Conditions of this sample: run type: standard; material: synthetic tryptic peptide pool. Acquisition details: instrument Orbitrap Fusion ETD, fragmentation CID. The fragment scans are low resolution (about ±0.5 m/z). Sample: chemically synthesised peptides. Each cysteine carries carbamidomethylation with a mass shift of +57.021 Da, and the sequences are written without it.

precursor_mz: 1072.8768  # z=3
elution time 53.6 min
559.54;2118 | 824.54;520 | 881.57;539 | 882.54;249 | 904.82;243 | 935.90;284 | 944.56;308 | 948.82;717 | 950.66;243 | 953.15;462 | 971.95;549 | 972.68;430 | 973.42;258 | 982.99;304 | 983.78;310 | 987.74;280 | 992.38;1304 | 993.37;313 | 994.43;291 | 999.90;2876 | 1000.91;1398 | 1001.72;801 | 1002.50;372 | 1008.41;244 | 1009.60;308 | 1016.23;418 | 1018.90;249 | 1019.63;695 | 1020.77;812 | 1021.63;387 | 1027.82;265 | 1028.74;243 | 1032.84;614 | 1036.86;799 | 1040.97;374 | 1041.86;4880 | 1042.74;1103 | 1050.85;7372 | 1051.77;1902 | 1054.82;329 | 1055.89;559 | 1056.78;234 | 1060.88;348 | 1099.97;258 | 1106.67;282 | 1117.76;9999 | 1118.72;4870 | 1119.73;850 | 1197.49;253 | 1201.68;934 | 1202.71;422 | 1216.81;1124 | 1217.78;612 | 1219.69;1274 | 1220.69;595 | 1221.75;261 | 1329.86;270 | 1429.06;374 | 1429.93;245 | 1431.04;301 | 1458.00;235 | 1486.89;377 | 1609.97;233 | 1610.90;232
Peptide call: M(ox)HATFSAAWSLPGLGQDTLVPPVYTVSQAR (0.90)
Formula: C145H222N38O43S
Calculated monoisotopic mass: 3215.6074 Da
Precursor mass error: +0.4 ppm
Peaks accounted for: 824.54: y7+, 1020.77: y9+, 1117.76: y10+, 559.54: y10++, 1216.81: y11+, 1329.86: y12+, 1431.04: y13+, 999.90: y19++, 1099.97: y21++, 1019.63: b9+, 1106.67: b10+, 1219.69: b11+, 1486.89: b14+, 944.56: b18++, 1050.85: b20++, 1201.68: b11-H2O+, 992.38: b19-H2O++, 1041.86: b20-H2O++, 1021.63: y9+ isotope, 1118.72: y10+ isotope, 1202.71: b11-H2O+ isotope, 1217.78: y11+ isotope, 1220.69: b11+ isotope